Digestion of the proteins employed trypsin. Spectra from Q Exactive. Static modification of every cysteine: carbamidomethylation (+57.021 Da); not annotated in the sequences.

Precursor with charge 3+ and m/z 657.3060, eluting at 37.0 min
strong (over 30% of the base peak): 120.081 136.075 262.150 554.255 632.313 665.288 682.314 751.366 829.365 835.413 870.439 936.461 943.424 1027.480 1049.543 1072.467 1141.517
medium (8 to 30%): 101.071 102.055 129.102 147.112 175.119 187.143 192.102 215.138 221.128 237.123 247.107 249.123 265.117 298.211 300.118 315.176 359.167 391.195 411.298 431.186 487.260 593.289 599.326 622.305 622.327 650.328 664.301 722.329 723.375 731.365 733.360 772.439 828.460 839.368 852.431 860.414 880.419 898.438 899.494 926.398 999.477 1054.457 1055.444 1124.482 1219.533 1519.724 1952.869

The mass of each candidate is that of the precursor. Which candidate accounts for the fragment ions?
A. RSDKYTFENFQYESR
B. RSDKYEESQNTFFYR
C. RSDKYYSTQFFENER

Pick A, RSDKYTFENFQYESR. How many b and y ions match? 15 for A, 6 for B and 4 for C.

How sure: 99%
Marked peaks:
175.12 → y(1)
262.15 → y(2)
391.20 → y(3)
554.26 → y(4)
682.31 → y(5)
943.42 → y(7)
1072.47 → y(8)
1219.53 → y(9)
359.17 → b(3)
487.26 → b(4)
650.33 → b(5)
751.37 → b(6)
898.44 → b(7)
1027.48 → b(8)
1141.52 → b(9)
664.30 → y(5)-H2O
665.29 → y(5)-NH3
926.40 → y(7)-NH3
1054.46 → y(8)-H2O
1055.44 → y(8)-NH3
632.31 → b(5)-H2O
733.36 → b(6)-H2O
880.42 → b(7)-H2O
622.33 → a(5)
723.38 → a(6)
870.44 → a(7)
221.13 → TF-CO internal
249.12 → TF internal
101.07 → imm. Q
102.06 → imm. E
120.08 → imm. F
136.08 → imm. Y
Another precursor seems to contribute: YTLTLENSSGTK (2+, m/z 657.33): y(1) 147.11, b(2) 265.12, y(6) 593.29, y(7) 722.33, b(7) 835.41, y(9) 936.46, y(10) 1049.54